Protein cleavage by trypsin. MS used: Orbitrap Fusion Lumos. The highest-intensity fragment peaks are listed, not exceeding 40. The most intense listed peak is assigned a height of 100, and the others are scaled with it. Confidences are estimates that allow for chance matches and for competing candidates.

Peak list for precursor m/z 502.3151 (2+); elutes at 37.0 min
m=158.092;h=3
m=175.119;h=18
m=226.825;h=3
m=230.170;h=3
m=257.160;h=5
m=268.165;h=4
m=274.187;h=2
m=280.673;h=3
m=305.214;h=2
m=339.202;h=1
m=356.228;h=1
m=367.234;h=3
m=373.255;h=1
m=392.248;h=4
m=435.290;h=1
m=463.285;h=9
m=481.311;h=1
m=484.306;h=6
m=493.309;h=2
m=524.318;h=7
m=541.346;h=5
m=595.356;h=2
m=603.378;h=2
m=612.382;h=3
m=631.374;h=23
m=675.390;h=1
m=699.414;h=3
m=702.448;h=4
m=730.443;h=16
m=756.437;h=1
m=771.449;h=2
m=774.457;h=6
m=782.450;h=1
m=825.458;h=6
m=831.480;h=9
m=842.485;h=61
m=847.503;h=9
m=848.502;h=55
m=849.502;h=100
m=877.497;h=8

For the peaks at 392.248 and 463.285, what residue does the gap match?
The gap is 71.037, which matches alanine (A), residue mass 71.037.

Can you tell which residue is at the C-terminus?
R, that is, arginine.

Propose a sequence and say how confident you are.
  (+304.21)-SAPAVVR, 0.99

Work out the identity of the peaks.
y1-NH3 (158.092) | y1 (175.119) | y2-NH3 (257.160) | int(PAV) (268.165) | y2 (274.187) | whole tag (305.214) | int(APAV) (339.202) | y3-NH3 (356.228) | int(PAVV) (367.234) | y3 (373.255) | b1 (392.248) | a2 (435.290) | b2 (463.285) | prec-H2O++ (493.309) | y5-NH3 (524.318) | y5 (541.346) | y6-NH3 (595.356) | a4 (603.378) | y6 (612.382) | b4 (631.374) | a5 (702.448) | b5 (730.443)

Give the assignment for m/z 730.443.
The peak at m/z 730.443 belongs to b5, i.e. the first 5 residues (SAPAV), charge 1+.

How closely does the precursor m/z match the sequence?
Error +1.0 ppm vs. calculated m/z 502.3146.

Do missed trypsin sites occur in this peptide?
No site was missed.

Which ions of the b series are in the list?
b1, b2, b4 and b5.